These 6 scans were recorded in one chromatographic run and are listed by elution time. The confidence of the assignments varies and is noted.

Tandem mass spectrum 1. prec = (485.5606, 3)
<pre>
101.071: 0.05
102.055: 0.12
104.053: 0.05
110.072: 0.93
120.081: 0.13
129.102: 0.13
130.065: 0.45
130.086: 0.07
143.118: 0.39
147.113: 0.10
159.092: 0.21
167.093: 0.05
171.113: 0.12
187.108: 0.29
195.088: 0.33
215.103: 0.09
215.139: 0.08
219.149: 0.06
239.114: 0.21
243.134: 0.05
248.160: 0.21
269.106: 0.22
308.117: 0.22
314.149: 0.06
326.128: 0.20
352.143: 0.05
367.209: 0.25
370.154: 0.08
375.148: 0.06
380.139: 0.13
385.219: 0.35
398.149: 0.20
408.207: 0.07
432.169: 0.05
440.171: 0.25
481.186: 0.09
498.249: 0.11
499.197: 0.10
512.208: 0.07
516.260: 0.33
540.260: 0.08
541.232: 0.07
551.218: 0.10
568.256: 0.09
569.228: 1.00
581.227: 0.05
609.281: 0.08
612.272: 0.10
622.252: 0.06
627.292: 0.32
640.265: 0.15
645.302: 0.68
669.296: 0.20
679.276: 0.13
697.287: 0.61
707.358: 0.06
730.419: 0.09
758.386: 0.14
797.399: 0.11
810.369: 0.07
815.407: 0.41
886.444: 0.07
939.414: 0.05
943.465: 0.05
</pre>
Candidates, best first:
- HGMWGAGLEMHTK 0.99
Precursor error: +0.3 ppm
Bond coverage: 11 of 12
Assignments: Imm-E 102.055 | Imm-M 104.053 | Imm-H 110.072 | y1-H2O 129.102 | y1-NH3 130.086 | int GL-CO 143.118 | y1 147.113 | Imm-W 159.092 | a2 167.093 | int GL 171.113 | b2 195.088 | int LE-CO 215.139 | int HT 239.114 | int LE 243.134 | y2 248.160 | int MH 269.106 | b3-H2O 308.117 | y5-H2O++ 314.149 | b3 326.128 | int MHT-H2O 352.143 | y3-H2O 367.209 | int MHT 370.154 | int GMW 375.148 | int EMH-H2O 380.139 | y3 385.219 | int EMH 398.149 | y7++ 408.207 | int GMWG 432.169 | y4-H2O 498.249 | int EMHT 499.197 | b4 512.208 | y4 516.260 | a5 541.232 | b5-H2O 551.218 | b5 569.228 | a6 612.272 | b6-H2O 622.252 | y5-H2O 627.292 | b6 640.265 | y5 645.302 | a7 669.296 | b7-H2O 679.276 | b7 697.287 | y6 758.386 | y7-H2O 797.399 | b8 810.369 | y7 815.407 | y8 886.444 | b9 939.414 | y9 943.465

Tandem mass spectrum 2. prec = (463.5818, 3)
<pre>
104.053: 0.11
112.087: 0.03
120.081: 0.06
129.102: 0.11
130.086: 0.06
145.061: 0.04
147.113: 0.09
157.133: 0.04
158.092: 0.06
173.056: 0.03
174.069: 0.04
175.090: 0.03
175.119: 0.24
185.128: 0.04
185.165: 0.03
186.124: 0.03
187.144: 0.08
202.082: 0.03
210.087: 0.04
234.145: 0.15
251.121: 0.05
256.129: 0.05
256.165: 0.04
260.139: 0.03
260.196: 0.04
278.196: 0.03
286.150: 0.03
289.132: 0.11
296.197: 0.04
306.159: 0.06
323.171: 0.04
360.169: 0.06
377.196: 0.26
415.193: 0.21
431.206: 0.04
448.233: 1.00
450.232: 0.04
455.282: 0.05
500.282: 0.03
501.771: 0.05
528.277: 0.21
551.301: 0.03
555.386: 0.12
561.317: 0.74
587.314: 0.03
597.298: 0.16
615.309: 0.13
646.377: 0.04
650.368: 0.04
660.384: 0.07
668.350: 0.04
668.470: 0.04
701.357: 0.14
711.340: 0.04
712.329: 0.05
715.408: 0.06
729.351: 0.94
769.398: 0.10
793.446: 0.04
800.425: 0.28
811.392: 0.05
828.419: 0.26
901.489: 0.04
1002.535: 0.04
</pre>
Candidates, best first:
- N(deam)GTITWLRPDSK 0.40
- NGTITWLRPDSK selected as M+1 0.35
The extra dalton could be deamidation or an isotope peak.
Assignments, assuming the first: Imm-R-NH3 112.087 | y1-H2O 129.102 | y1-NH3 130.086 | a2 145.061 | y1 147.113 | b2 173.056 | y3++ 175.090 | y2 234.145 | y8++ 501.771 | y6 715.408 | y7 901.489 | y8 1002.535

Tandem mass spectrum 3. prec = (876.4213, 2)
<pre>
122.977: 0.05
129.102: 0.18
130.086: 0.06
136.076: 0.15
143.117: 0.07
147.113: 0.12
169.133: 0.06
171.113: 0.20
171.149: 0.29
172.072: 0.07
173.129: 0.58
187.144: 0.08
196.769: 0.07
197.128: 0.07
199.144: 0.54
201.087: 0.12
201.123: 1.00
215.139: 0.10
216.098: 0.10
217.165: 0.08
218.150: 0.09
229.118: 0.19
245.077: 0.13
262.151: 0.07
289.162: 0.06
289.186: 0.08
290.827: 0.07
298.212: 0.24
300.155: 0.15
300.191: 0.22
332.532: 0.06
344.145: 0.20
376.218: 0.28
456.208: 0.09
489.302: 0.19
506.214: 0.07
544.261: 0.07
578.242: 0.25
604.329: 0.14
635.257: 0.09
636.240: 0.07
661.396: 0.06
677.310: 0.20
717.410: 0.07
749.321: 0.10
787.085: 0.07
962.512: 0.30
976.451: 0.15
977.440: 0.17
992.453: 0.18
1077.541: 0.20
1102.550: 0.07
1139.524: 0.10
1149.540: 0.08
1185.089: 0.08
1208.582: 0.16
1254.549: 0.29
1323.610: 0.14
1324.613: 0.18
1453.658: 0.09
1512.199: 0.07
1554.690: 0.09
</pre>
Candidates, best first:
- SLVEDMDSGTLDISAAK 0.99
Precursor error: -0.8 ppm
Bond coverage: 13 of 16
Taxon: Dicentrarchus labrax
Assignments: y1-H2O 129.102 | y1-NH3 130.086 | y1 147.113 | a2 173.129 | b2 201.123 | y2 218.150 | y3 289.186 | b3 300.191 | int VED 344.145 | y4 376.218 | y5 489.302 | b5 544.261 | y6 604.329 | y7 717.410 | y10 962.512 | y11 1077.541 | y12 1208.582 | y13 1323.610 | y13 isotope 1324.613

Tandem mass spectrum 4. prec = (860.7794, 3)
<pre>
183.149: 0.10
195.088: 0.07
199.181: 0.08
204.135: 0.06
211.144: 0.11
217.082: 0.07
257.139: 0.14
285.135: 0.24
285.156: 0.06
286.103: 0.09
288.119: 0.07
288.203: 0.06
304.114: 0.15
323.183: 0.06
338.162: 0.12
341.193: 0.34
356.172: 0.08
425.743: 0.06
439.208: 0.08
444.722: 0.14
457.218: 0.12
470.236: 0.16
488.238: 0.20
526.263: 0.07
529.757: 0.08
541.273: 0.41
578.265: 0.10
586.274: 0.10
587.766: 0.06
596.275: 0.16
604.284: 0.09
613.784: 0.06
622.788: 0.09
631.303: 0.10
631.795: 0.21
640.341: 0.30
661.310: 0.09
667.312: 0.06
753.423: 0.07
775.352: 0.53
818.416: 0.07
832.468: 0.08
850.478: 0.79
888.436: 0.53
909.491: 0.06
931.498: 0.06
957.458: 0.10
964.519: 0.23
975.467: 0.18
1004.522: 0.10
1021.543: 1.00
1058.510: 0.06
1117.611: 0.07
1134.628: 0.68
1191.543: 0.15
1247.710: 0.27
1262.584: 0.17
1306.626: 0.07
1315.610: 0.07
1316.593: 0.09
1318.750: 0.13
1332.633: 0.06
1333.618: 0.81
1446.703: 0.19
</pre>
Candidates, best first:
- HFATFGNLSTS(fo)AAILGNPLVAEHGK 0.85
Precursor error: +1.2 ppm
Bond coverage: 21 of 24
Taxon: Dicentrarchus labrax
Assignments: int PL-CO 183.149 | int HG 195.088 | y2 204.135 | int PL 211.144 | int TS(fo) 217.082 | a2 257.139 | b2 285.135 | int GNL 285.156 | int STS(fo)-H2O 286.103 | int TS(fo)A 288.119 | int STS(fo) 304.114 | y3-H2O 323.183 | b3-H2O 338.162 | y3 341.193 | b3 356.172 | y8++ 425.743 | b4-H2O 439.208 | b8++ 444.722 | b4 457.218 | y4 470.236 | b9++ 488.238 | b10-H2O++ 529.757 | y5 541.273 | b5-H2O 586.274 | b11-NH3++ 587.766 | b11++ 596.275 | b5 604.284 | b12-H2O++ 622.788 | b12++ 631.795 | y6 640.341 | b6 661.310 | b13++ 667.312 | y7 753.423 | b7 775.352 | y8-H2O 832.468 | y8 850.478 | b8 888.436 | b9-H2O 957.458 | y9 964.519 | b9 975.467 | y10-NH3 1004.522 | y10 1021.543 | b10-H2O 1058.510 | y11 1134.628 | b11 1191.543 | y12 1247.710 | b12 1262.584 | b13-H2O 1315.610 | b13-NH3 1316.593 | y13 1318.750 | b13 1333.618 | b14 1446.703

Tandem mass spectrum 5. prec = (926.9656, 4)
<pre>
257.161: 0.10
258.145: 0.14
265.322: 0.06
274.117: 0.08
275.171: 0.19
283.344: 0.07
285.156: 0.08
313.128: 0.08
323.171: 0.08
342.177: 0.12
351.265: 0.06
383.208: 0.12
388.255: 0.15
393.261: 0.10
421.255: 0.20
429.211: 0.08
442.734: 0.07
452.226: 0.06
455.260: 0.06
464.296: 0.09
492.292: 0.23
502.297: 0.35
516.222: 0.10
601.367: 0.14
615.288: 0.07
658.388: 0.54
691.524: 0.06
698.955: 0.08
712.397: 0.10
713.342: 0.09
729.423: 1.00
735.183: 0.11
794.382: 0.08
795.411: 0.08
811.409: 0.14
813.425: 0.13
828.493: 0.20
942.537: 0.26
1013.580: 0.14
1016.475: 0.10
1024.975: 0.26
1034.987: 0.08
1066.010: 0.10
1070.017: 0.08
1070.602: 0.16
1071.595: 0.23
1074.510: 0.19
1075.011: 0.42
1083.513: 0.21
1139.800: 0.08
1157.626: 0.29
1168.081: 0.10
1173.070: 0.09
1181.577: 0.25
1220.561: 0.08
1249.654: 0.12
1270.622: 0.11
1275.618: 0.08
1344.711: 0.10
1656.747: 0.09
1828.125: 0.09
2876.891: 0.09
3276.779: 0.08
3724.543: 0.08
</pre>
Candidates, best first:
- LGIHASSFN(deam)GWVLGEHGDTSVPVWSGANVAGVNLQK 0.80
Assignments: y2-H2O 257.161 | y2-NH3 258.145 | int WS 274.117 | y2 275.171 | int ANV 285.156 | int GANV 342.177 | int PVW 383.208 | y3 388.255 | a4 393.261 | b4 421.255 | int VNLQ 455.260 | a5 464.296 | b5 492.292 | y4 502.297 | y5 601.367 | y6 658.388 | y7-NH3 712.397 | y7 729.423 | b8-H2O 795.411 | b8 813.425 | y8 828.493 | y9 942.537 | y10 1013.580 | b20-H2O++ 1024.975 | y11 1070.602 | b21-H2O++ 1074.510 | b21-NH3++ 1075.011 | b21++ 1083.513 | y12 1157.626 | b23-NH3++ 1173.070 | b23++ 1181.577 | b12 1270.622

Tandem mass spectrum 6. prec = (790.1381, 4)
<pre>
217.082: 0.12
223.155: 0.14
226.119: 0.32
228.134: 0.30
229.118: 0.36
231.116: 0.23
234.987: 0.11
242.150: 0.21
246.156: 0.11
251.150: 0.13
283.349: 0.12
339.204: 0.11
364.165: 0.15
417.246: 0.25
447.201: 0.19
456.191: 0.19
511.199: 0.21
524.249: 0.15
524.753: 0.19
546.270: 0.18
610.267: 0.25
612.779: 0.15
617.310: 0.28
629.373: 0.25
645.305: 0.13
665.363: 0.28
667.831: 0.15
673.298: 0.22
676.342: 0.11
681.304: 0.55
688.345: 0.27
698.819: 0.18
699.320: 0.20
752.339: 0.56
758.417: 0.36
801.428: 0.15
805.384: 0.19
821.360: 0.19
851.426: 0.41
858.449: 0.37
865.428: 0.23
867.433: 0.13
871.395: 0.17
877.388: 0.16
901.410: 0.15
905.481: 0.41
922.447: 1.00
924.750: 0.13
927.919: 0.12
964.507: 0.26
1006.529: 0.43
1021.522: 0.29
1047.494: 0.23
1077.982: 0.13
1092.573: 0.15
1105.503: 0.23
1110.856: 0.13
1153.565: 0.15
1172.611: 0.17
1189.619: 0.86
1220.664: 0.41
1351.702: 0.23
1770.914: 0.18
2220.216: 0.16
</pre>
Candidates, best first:
- HLDYLIHC(cam)TNEMNVNIPQLADTLFER selected as M+1 0.90
Bond coverage: 10 of 25
Taxon: Dicentrarchus labrax
Assignments: a2 223.155 | y3++ 226.119 | b2 251.150 | int IPQ 339.204 | y5 665.363 | b11++ 698.819 | b11++ isotope 699.320 | y13++ 758.417 | b13++ 821.360 | y7 851.426 | b15++ 927.919 | y8 964.507 | y9 1092.573 | y10 1189.619

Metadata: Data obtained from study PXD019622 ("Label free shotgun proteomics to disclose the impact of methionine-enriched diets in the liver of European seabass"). The sample is from Dicentrarchus labrax. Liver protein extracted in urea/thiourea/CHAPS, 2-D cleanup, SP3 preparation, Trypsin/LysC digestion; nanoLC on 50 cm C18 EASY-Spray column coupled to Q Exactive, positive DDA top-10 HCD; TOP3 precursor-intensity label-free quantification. Conditions of this sample: material: liver; time: 85 days of feeding. Digestion was done with trypsin. The instrument in this experiment was Q Exactive.